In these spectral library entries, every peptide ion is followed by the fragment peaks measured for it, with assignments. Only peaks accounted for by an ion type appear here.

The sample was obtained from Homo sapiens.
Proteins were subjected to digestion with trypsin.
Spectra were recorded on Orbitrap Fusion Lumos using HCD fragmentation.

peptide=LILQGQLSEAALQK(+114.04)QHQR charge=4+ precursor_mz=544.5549
199.181:831 [a2]
227.177:486 [b2]
499.262:344 [int. QK(+114.04)Q]
561.812:833 [y8^2]
597.328:999 [y9^2]
612.348:449 [int. LQK(+114.04)Q]
653.390:283 [b6]
661.845:531 [y10^2]
705.371:923 [y11^2]
761.915:310 [y12^2]
810.424:268 [y5]
854.448:518 [y14^2]
938.488:335 [y6]
Chance of being right: 99%

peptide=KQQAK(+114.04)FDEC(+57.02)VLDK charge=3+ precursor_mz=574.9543
147.112:318 [y1]
201.123:254 [int. LD-28]
229.118:171 [int. LD]
257.160:145 [b2]
262.140:508 [y2]
263.101:120 [int. FD]
368.195:142 [b3-17]
375.223:388 [y3]
385.219:183 [b3]
456.256:261 [b4]
480.747:133 [b7^2]
569.284:125 [p-17^3]
634.319:560 [y5]
698.393:193 [b5]
745.358:276 [y6-18]
763.365:708 [y6]
788.879:177 [b12^2]
878.393:999 [y7]
1025.465:808 [y8]
Chance of being right: 99%